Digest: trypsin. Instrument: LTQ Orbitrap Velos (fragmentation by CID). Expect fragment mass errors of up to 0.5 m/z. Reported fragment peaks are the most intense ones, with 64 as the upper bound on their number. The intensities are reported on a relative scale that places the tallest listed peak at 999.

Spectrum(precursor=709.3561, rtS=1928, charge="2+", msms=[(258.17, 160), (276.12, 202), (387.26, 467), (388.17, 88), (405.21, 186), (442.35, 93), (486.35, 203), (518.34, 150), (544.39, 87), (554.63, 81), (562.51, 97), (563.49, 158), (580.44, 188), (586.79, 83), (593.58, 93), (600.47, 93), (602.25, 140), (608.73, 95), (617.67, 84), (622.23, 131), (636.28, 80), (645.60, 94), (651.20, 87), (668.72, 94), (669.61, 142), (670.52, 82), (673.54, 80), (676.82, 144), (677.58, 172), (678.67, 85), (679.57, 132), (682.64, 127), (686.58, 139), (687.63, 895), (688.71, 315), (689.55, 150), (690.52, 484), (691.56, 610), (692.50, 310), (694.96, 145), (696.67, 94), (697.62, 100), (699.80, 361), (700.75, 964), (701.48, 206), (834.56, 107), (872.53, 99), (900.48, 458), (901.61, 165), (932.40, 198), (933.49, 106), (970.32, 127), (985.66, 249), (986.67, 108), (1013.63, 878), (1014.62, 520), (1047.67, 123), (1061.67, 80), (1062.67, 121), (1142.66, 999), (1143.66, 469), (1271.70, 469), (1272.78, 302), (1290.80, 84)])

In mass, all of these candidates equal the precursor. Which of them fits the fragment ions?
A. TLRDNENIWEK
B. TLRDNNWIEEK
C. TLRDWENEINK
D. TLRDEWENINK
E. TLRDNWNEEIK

B, sequence TLRDNNWIEEK. Matched b and y ion counts: 10 for A, 13 for B, 7 for C, 7 for D and 9 for E.

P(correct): 99%
Explained peaks:
1142.66 b9
700.75 p-H2O++
1013.63 b8
1014.62 b8 isotope
1271.70 b10
1143.66 b9 isotope
387.26 y3-H2O
900.48 b7
1272.78 b10 isotope
486.35 b4
276.12 y2
932.40 y7
405.21 y3
901.61 b7 isotope
258.17 y2-H2O
518.34 y4
1047.67 y8
933.49 y7 isotope
872.53 a7
600.47 b5
388.17 y3-H2O isotope